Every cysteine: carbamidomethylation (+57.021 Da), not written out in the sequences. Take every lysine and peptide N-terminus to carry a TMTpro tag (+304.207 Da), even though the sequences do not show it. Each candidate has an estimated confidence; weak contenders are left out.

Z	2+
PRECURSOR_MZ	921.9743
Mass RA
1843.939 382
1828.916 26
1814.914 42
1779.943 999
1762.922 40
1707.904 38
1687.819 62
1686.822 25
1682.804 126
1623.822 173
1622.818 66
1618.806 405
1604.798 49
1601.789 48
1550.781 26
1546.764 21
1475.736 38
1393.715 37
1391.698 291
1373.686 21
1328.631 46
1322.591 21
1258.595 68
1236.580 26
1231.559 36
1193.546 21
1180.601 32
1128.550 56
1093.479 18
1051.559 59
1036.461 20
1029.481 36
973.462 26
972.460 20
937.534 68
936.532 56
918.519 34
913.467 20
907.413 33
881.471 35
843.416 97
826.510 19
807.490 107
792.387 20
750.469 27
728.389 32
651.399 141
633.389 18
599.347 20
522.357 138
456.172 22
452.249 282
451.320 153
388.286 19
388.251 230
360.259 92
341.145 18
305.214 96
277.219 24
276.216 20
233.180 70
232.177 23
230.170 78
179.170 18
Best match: M(+15.99)PNEDEGVEAK (confidence 0.99)
Mods: oxidation on M1
Elemental formula: C65[13C]14H129N15[15N]4O28S
Calculated mass: 1841.9326 Da
Mass error: +0.8 ppm
Intensity explained: 35%
Protein match: Sushi domain-containing protein 2 isoform X1 (SUSD2, A0A9F2R7U5)
Position in protein: 488-498
Marked peaks:
ion	m/z
y1	451.320
y2	522.357
y3	651.399
y4	750.469
y5	807.490
y6	936.532
y7	1051.559
y8	1180.601
y10	1391.698
b1	452.249
b4	792.387
b5	907.413
b6	1036.461
b7	1093.479
y3-H2O	633.389
y6-H2O	918.519
y10-H2O	1373.686
b3-CH4SO	599.347
b4-CH4SO	728.389
b5-CH4SO	843.416
b6-CH4SO	972.460
b7-CH4SO	1029.481
b8-CH4SO	1128.550
b10-CH4SO	1328.631
p-NH3++	913.467
int. PNE	341.145
int. PNED	456.172
tag ion	305.214

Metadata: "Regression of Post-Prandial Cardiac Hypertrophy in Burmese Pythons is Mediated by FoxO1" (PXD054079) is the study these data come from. Sample from Python bivittatus. The sample: material: heart ventricle tissue; mixed: pooled feeding timepoints (TMT multiplex). Peptides were generated by digestion with trypsin. The spectra were recorded on Q Exactive HF-X. Charge deconvolution was applied to those fragments whose charge was readable.